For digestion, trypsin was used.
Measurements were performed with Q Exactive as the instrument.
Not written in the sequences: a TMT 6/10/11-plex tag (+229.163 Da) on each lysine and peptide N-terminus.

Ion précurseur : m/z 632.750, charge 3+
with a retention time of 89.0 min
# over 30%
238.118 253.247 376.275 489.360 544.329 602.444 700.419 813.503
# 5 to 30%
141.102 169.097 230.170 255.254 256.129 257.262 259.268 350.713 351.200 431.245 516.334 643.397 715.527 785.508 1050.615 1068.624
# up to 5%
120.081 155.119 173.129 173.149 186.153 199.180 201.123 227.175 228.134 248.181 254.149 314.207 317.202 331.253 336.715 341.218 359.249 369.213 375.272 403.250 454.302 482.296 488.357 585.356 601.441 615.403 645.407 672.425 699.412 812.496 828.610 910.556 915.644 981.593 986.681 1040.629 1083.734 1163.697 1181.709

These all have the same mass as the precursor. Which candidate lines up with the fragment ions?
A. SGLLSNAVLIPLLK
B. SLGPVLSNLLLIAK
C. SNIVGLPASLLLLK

The answer is C.

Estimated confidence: 99%
Matched peaks: 141.10 int. PA-CO | 169.10 int. PA | 173.13 int. SL-CO | 199.18 int. LL-CO | 201.12 int. SL | 227.18 int. LL | 228.13 int. NI | 230.17 whole tag | 238.12 int. PAS-H2O | 256.13 int. PAS | 314.21 int. SLL | 317.20 b1 | 359.25 y1-NH3 | 369.21 int. LPAS | 376.28 y1 | 403.25 a2 | 431.25 b2 | 482.30 int. PASLL | 489.36 y2 | 516.33 a3 | 544.33 b3 | 602.44 y3 | 615.40 a4 | 643.40 b4 | 672.43 a5 | 700.42 b5 | 715.53 y4 | 785.51 a6 | 813.50 b6 | 828.61 y5 | 910.56 b7 | 915.64 y6 | 981.59 b8 | 986.68 y7 | 1040.63 a9 | 1050.62 b9-H2O | 1068.62 b9 | 1083.73 y8 | 1163.70 b10-H2O | 1181.71 b10